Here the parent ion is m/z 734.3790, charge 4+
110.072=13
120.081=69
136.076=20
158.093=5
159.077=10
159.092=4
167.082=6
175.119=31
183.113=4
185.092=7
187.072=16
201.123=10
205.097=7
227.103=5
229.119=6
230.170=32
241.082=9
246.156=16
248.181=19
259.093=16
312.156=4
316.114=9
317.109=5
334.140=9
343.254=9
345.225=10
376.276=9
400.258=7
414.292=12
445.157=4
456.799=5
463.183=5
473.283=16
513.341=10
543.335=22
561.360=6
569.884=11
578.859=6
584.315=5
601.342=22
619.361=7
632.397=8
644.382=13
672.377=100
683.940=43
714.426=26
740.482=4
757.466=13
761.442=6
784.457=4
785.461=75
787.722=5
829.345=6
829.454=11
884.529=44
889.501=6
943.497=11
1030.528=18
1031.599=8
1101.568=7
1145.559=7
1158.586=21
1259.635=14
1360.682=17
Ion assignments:
120.081  imm. F
158.093  y(1)-NH3
159.077  int TG
175.119  y(1)
183.113  int VT-H2O
187.072  int GE
201.123  int VT
205.097  int FG
229.119  int EV
230.170  whole tag
241.082  int EE-H2O
246.156  y(2)
259.093  int EE
316.114  int GEE
317.109  int SND
334.140  int FGE
343.254  b(1)
345.225  y(3)
414.292  b(2)
445.157  int GEEE
463.183  int FGEE
473.283  y(4)
543.335  b(3)
584.315  y(5)-NH3
601.342  y(5)
644.382  a(4)
672.377  b(4)
714.426  y(6)
757.466  a(5)
785.461  b(5)
829.454  y(7)
884.529  b(6)
943.497  y(8)
1030.528  y(9)
1031.599  b(7)
1101.568  y(10)
1158.586  y(11)
1259.635  y(12)
1360.682  y(13)
Top hit: [TMT6plex]-LAEEIVFGEEEVTTGASNDLQQVAR (0.99)
PTMs: a TMT 6/10/11-plex tag on the N-terminus
Elemental formula: C123[13C]4H205N32[15N]O46
Monoisotopic mass: 2933.4821 Da
Backbone bonds with an ion: 20 of 24
Protein match: ATP-dependent zinc metalloprotease FtsH (ftsH, Q31RJ0)
Protein positions: 483-507
Precursor neutral mass: 2933.487 Da

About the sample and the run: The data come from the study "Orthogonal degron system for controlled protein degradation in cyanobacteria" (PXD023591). Species sampled: Synechococcus elongatus PCC 7942 = FACHB-805. The peptides come from proteins digested with trypsin.